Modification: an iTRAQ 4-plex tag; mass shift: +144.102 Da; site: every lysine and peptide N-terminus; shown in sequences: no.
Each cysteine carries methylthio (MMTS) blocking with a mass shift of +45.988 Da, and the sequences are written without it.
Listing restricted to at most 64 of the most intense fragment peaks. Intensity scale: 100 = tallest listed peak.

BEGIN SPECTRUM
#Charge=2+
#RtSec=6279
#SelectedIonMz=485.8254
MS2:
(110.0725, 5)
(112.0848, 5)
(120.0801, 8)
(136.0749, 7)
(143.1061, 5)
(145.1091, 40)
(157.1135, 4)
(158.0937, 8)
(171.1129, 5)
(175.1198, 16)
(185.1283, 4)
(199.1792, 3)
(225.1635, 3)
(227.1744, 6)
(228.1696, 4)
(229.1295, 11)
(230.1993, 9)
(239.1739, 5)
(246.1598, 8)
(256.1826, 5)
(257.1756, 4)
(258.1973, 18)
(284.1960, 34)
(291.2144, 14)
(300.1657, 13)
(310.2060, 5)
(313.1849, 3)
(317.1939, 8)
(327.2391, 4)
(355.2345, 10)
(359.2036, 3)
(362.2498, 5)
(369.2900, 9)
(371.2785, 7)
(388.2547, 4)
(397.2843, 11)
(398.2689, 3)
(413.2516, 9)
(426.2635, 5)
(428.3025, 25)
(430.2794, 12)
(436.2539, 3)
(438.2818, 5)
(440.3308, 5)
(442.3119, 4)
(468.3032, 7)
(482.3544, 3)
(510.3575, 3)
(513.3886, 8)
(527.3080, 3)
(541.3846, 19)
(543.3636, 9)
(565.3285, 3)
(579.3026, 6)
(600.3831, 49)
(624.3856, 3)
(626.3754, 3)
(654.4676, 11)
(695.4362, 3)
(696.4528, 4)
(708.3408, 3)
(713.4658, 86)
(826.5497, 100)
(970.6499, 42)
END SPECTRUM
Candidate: ILGILAAR - 99%
Modified residues: only the fixed ones
Monoisotopic mass: 969.6457 Da
Backbone bonds with an ion: 7 of 7
Neutral mass: 969.636 Da
Identified fragments: 175.1198 (y1) | 246.1598 (y2) | 317.1939 (y3) | 430.2794 (y4) | 543.3636 (y5) | 600.3831 (y6) | 713.4658 (y7) | 258.1973 (b1) | 371.2785 (b2) | 428.3025 (b3) | 541.3846 (b4) | 654.4676 (b5) | 158.0937 (y1-NH3) | 229.1295 (y2-NH3) | 300.1657 (y3-NH3) | 413.2516 (y4-NH3) | 696.4528 (y7-NH3) | 230.1993 (a1) | 513.3886 (a4) | 970.6499 (parent) | 171.1129 (int(LG)) | 185.1283 (int(LA)) | 199.1792 (int(IL-CO)) | 227.1744 (int(IL)) | 284.1960 (int(LGI)) | 355.2345 (int(GILA)) | 397.2843 (int(LGIL)) | 145.1091 (cleaved tag)

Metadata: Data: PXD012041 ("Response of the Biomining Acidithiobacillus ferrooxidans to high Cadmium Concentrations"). Sampled organism(s): Acidithiobacillus ferrooxidans ATCC 53993. Conditions of this sample: strain: ATCC 53993; material: cells; itraq mix: control (114), adapted to 100 mM CdSO4 (115), 60 min shock in 75 mM CdSO4 (116). Peptides were generated by digestion with trypsin. The data come from TripleTOF 5600.